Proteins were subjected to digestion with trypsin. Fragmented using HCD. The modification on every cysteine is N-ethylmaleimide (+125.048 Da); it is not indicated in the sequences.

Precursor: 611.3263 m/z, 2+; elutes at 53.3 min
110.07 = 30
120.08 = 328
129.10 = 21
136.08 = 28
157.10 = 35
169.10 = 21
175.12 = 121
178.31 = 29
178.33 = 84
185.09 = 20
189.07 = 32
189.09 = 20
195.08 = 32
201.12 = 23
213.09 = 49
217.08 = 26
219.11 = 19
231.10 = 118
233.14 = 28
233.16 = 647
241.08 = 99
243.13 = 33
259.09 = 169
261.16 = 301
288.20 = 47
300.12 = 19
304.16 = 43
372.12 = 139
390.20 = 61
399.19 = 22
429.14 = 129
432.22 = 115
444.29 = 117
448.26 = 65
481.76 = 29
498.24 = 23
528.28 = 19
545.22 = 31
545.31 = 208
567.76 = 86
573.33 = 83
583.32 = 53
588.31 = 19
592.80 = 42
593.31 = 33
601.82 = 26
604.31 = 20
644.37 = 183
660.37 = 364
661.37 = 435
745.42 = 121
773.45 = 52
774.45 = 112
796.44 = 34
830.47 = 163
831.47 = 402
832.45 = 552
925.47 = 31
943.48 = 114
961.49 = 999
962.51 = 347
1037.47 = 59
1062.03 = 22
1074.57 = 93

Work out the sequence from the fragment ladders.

Precursor m/z 611.3263, charge 2+, neutral mass 1220.638 Da.

y ions in order from the C-terminus, measured from water plus a proton (19.018):
y1 175.12: +156.10 = R
y2 304.16: +129.04 = E
y3 432.22: +128.06 = Q
y4 545.31: +113.09 = L/I
y5 644.37: +99.06 = V
y6 745.42: +101.05 = T
y7 832.45: +87.03 = S
y8 961.49: +129.04 = E
y9 1074.57: +113.08 = L/I
Subtracting the last y ion from MH+: 147.08 = F

The b series goes from the N-terminus, and its starting value is a proton (1.007):
b2 261.16: +260.15 = a gap that fits F + L/I (order open)
b3 390.20: +129.04 = E

We match the spectrum to FLESTVLQER, calculated mass 1220.640 Da. The steps do not tell L from I, so the letters chosen there are not shown by the ladders.

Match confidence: secure, 99%
Annotation:
175.12: y1
304.16: y2
432.22: y3
545.31: y4
644.37: y5
745.42: y6
832.45: y7
961.49: y8
1074.57: y9
261.16: b2
390.20: b3
528.28: y4-NH3
943.48: y8-H2O
233.16: a2
189.09: int ST
201.12: int TV
217.08: int ES
243.13: int LE
120.08: Imm-F
Looks chimeric with: EEMGLSEGVLR, charge 2, m/z 610.30; its peaks: b2 259.09, y2 288.20, y4 444.29, y5 573.33, y6 660.37, y7 773.45, y8 830.47